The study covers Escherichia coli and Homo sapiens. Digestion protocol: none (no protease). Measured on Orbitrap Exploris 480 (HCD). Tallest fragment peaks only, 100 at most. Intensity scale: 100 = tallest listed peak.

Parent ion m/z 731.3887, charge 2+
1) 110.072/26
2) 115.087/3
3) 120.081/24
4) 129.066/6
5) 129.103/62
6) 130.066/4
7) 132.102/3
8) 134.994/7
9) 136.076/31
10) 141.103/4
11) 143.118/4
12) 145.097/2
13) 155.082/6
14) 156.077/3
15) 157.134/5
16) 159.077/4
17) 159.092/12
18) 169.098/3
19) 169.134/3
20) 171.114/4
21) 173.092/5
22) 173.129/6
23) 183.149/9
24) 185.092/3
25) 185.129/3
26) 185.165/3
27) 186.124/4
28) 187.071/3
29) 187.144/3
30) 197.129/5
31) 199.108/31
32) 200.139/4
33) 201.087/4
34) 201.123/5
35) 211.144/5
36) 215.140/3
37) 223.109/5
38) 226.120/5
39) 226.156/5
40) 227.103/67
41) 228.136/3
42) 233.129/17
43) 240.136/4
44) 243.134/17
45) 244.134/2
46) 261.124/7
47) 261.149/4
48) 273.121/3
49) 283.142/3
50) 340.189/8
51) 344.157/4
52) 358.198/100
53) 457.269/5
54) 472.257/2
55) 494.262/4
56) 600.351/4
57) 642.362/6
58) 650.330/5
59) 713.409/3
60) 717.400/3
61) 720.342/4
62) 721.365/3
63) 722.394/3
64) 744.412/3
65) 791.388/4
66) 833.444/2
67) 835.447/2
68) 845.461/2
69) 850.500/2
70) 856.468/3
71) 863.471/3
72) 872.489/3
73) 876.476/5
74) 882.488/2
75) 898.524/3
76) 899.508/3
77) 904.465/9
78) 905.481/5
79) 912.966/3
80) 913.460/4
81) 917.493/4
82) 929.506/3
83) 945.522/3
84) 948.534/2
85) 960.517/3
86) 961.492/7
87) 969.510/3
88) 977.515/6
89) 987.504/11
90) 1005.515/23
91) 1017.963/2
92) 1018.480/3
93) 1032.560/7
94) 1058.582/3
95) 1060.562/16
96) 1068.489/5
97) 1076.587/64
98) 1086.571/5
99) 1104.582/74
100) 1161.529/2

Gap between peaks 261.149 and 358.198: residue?
A difference of 97.049 is observed; it matches proline (P), residue mass 97.053.

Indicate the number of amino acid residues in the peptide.
Peptide length = 13 residues.

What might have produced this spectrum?
GSQQYRALTVPEL
Confidence: 0.98
Next best: none

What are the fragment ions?
132.102 y1, 136.076 Imm-Y, 243.134 y2-H2O, 261.149 y2, 273.121 b3, 340.189 y3-H2O, 344.157 int. SQQ, 358.198 y3, 457.269 y4, 494.262 b9-H2O^2, 720.342 b6, 722.394 precursor-H2O^2, 791.388 b7, 876.476 a8, 904.465 b8, 977.515 a9, 987.504 b9-H2O, 1005.515 b9, 1076.587 a10, 1086.571 b10-H2O, 1104.582 b10

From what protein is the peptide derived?
Tubulin beta-3 chain (TUBB3, Q13509, Homo sapiens), residues 277 to 289; the same sequence is also encoded elsewhere (other genes: 6).

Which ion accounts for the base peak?
At m/z 358.198 the ion is y3, which denotes the last 3 residues (PEL), charge 1+.

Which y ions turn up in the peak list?
y1, y2, y3 and y4.

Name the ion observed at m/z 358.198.
Assignment for m/z 358.198: y3, i.e. the last 3 residues (PEL), charge 1+.